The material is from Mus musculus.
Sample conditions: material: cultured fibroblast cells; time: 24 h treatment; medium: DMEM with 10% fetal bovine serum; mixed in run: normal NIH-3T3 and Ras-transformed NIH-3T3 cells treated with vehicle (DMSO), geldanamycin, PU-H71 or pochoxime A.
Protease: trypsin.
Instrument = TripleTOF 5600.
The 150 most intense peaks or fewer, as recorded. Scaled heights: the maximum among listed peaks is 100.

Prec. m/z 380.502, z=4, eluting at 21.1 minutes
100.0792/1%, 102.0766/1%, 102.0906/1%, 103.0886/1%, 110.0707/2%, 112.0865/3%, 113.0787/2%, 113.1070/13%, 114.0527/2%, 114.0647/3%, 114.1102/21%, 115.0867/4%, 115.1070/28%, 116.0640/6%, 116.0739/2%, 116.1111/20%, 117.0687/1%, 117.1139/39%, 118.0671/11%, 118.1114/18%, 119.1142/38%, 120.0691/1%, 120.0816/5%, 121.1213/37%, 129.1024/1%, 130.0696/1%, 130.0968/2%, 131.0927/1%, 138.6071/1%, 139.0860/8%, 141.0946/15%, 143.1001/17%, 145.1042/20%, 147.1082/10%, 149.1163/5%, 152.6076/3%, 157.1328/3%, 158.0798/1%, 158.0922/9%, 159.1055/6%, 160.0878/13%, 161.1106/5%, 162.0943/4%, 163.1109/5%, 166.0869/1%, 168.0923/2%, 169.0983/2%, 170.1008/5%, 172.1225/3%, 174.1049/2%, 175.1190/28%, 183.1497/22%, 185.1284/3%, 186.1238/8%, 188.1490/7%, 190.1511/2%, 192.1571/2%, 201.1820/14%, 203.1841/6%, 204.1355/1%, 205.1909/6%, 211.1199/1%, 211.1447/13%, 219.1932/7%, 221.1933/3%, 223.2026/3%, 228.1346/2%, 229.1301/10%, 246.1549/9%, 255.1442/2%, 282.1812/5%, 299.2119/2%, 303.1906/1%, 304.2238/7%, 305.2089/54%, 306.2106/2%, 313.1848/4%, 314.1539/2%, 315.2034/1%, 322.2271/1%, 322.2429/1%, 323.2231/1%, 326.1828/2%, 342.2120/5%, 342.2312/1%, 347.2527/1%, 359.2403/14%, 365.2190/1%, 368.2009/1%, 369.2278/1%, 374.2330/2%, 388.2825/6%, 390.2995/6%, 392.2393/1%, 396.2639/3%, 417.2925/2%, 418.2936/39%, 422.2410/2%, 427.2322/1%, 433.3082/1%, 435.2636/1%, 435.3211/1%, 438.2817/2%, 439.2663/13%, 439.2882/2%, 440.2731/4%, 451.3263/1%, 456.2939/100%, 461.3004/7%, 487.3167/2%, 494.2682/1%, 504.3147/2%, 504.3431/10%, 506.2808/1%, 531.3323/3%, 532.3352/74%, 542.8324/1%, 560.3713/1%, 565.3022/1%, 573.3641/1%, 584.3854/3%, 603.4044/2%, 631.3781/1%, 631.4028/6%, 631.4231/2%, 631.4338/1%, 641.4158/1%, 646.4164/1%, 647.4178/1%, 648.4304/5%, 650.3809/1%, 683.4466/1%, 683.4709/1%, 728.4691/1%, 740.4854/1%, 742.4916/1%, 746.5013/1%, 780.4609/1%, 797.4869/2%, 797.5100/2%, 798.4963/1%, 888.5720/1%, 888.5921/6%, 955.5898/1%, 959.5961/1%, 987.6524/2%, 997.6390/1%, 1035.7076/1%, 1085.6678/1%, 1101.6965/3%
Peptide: [iTRAQ8plex]-LNVK[iTRAQ8plex]PLAR
Posterior probability: 0.99
Mods: an iTRAQ 8-plex tag on the N-terminus and an iTRAQ 8-plex tag on K4; Theoretical neutral mass: 1517.9867 Da; Explained intensity: 66%; Bond coverage: 7 of 7; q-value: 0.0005; Source protein: Acetyl-CoA acetyltransferase, mitochondrial (Acat1, Q8QZT1); Organism: Mus musculus; Neutral mass: 1517.979 Da; Residues the ladder does not order: none
Fragment annotation:
Imm-R-NH3: 112.0865
reporter: 113.1070
reporter: 114.1102
reporter: 115.1070
reporter: 116.1111
reporter: 117.1139
reporter: 118.1114
reporter: 119.1142
reporter: 121.1213
internal LA-CO: 157.1328
y_1-NH3: 158.0922
y_1: 175.1190
internal PL-CO: 183.1497
internal LA: 185.1284
internal PL: 211.1447
y_2-NH3: 229.1301
y_2: 246.1549
internal PLA: 282.1812
cleaved tag: 305.2089
cleaved tag isotope: 306.2106
y_3-NH3: 342.2120
y_3: 359.2403
a_1: 390.2995
b_1: 418.2936
y_4-H2O: 438.2817
y_4-NH3: 439.2663
y_4-NH3 isotope: 440.2731
y_4: 456.2939
a_2: 504.3431
b_2: 532.3352
y_7-NH3++: 542.8324
a_3: 603.4044
b_3: 631.4028
internal NVK[iTRAQ8plex]: 646.4164
y_5: 888.5921
y_6: 987.6524
y_7: 1101.6965